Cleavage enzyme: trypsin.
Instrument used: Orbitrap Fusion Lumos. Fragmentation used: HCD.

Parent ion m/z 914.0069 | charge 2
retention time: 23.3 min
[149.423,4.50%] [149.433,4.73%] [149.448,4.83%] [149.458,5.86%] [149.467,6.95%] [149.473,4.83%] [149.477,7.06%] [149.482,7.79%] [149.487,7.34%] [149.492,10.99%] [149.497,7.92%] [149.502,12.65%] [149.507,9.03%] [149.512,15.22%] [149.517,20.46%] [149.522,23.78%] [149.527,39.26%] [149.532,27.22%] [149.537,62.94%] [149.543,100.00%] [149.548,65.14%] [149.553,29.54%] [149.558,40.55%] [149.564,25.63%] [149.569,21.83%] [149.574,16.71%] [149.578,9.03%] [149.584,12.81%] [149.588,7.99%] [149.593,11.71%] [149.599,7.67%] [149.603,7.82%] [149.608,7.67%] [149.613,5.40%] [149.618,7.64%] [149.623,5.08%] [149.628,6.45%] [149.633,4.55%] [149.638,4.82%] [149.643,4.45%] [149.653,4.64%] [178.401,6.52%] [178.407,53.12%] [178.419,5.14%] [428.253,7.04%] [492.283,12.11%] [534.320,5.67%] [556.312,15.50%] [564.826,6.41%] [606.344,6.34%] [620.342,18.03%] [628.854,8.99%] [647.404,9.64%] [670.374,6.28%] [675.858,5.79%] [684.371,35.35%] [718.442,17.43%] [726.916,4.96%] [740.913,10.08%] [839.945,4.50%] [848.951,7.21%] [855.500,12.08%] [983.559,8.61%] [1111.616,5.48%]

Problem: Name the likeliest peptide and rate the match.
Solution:
- [+304.2071]-QTIAHQQQQLTNL 99%

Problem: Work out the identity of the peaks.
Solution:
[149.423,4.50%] [n/a] [149.433,4.73%] [n/a] [149.448,4.83%] [n/a] [149.458,5.86%] [n/a] [149.467,6.95%] [n/a] [149.473,4.83%] [n/a] [149.477,7.06%] [n/a] [149.482,7.79%] [n/a] [149.487,7.34%] [n/a] [149.492,10.99%] [n/a] [149.497,7.92%] [n/a] [149.502,12.65%] [n/a] [149.507,9.03%] [n/a] [149.512,15.22%] [n/a] [149.517,20.46%] [n/a] [149.522,23.78%] [n/a] [149.527,39.26%] [n/a] [149.532,27.22%] [n/a] [149.537,62.94%] [n/a] [149.543,100.00%] [n/a] [149.548,65.14%] [n/a] [149.553,29.54%] [n/a] [149.558,40.55%] [n/a] [149.564,25.63%] [n/a] [149.569,21.83%] [n/a] [149.574,16.71%] [n/a] [149.578,9.03%] [n/a] [149.584,12.81%] [n/a] [149.588,7.99%] [n/a] [149.593,11.71%] [n/a] [149.599,7.67%] [n/a] [149.603,7.82%] [n/a] [149.608,7.67%] [n/a] [149.613,5.40%] [n/a] [149.618,7.64%] [n/a] [149.623,5.08%] [n/a] [149.628,6.45%] [n/a] [149.633,4.55%] [n/a] [149.638,4.82%] [n/a] [149.643,4.45%] [n/a] [149.653,4.64%] [n/a] [178.401,6.52%] [n/a] [178.407,53.12%] [n/a] [178.419,5.14%] [n/a] [428.253,7.04%] [n/a] [492.283,12.11%] [b6^2] [534.320,5.67%] [b2] [556.312,15.50%] [b7^2] [564.826,6.41%] [n/a] [606.344,6.34%] [n/a] [620.342,18.03%] [b8^2] [628.854,8.99%] [n/a] [647.404,9.64%] [b3] [670.374,6.28%] [n/a] [675.858,5.79%] [b9-17^2] [684.371,35.35%] [b9^2] [718.442,17.43%] [b4] [726.916,4.96%] [n/a] [740.913,10.08%] [b10^2] [839.945,4.50%] [b12-17^2] [848.951,7.21%] [n/a] [855.500,12.08%] [b5] [983.559,8.61%] [b6] [1111.616,5.48%] [b7]

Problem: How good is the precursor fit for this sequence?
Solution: Theoretical m/z 914.0058; mass error +1.2 ppm.

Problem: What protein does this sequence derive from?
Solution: Poly(U)-binding-splicing factor PUF60 (PUF60, Q9UHX1), residues 86 to 98.

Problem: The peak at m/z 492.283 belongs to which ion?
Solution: At m/z 492.283 the ion is b6^2, which denotes the first 6 residues (QTIAHQ), charge 2+.